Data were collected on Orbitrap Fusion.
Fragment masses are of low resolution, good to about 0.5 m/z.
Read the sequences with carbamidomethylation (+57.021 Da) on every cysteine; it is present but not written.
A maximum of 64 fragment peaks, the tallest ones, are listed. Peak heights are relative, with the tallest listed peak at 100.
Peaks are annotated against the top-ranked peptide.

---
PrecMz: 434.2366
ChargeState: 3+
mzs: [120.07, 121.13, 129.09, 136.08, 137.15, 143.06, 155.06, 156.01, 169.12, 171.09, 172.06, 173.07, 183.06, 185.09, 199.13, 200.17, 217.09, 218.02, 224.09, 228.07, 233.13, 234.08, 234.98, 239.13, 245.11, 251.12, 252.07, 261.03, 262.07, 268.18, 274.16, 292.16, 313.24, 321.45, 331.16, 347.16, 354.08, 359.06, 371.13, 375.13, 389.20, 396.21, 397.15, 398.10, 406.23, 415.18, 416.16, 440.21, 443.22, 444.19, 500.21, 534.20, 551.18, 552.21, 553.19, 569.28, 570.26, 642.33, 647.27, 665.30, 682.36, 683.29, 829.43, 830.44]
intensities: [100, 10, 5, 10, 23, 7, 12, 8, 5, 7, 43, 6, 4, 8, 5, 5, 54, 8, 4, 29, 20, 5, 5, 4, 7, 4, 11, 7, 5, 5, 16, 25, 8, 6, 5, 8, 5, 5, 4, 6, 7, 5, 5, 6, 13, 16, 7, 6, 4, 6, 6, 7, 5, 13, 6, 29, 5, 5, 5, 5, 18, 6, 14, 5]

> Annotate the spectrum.
155.06 (y1), 292.16 (y2), 406.23 (y3), 569.28 (y4), 682.36 (y5), 829.43 (y6), 415.18 (y6++), 245.11 (b2), 359.06 (b4), 137.15 (y1-H2O), 389.20 (y3-NH3), 552.21 (y4-NH3), 217.09 (a2), 274.16 (a3 or y2-H2O), 120.07 (immonium F), 136.08 (immonium Y), 553.19 (y4-NH3 isotope), 570.26 (y4 isotope), 683.29 (y5 isotope), 830.44 (y6 isotope)

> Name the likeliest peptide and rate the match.
MIGGLFIYNHK(+8.01)
P(correct): 99%

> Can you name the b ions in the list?
b2 and b4.

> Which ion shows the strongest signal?
The identity of the m/z 120.07 peak is immonium F: the immonium ion of phenylalanine.

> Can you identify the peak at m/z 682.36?
m/z 682.36 is labelled y5, which refers to the last 5 residues (IYNHK), charge 1+.

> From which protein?
AP-2 complex subunit mu (AP2M1, Q96CW1), residues 1 to 11.